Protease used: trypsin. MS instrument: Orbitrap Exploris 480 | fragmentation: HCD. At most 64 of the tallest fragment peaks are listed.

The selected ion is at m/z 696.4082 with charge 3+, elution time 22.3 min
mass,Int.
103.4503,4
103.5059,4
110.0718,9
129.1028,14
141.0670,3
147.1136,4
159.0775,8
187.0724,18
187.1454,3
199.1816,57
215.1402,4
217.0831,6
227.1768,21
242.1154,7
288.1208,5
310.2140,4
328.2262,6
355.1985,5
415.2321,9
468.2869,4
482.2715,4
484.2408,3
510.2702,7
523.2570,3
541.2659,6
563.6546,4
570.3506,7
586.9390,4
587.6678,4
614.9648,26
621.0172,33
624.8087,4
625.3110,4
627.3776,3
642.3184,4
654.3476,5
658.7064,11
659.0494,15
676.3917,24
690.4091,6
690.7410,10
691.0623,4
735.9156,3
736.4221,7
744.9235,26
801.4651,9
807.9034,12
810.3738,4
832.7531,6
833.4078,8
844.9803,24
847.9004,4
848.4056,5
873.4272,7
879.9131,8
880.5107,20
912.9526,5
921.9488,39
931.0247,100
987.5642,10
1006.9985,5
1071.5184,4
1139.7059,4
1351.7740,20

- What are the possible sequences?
  IITASIHPDKIRDVIGPGGK
Confidence: secure
Next best: none in contention

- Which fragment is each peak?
  931.0247,y18^2+
199.1816,a2
621.0172,y18^3+
744.9235,y14^2+
676.3917,y13^2+
844.9803,y16^2+
227.1768,b2
1351.7740,y13
129.1028,y1-18
987.5642,y19^2+
690.7410,parent-18^3+ isotope
801.4651,y15^2+
110.0718,immonium H
415.2321,y5
159.0775,internal AS
570.3506,y11^2+
690.4091,parent-18^3+
328.2262,b3
1139.7059,y11
468.2869,b5-18
310.2140,b3-18
215.1402,internal IT
147.1136,y1
735.9156,y14-18^2+
141.0670,internal AS-18
187.1454,internal IT-28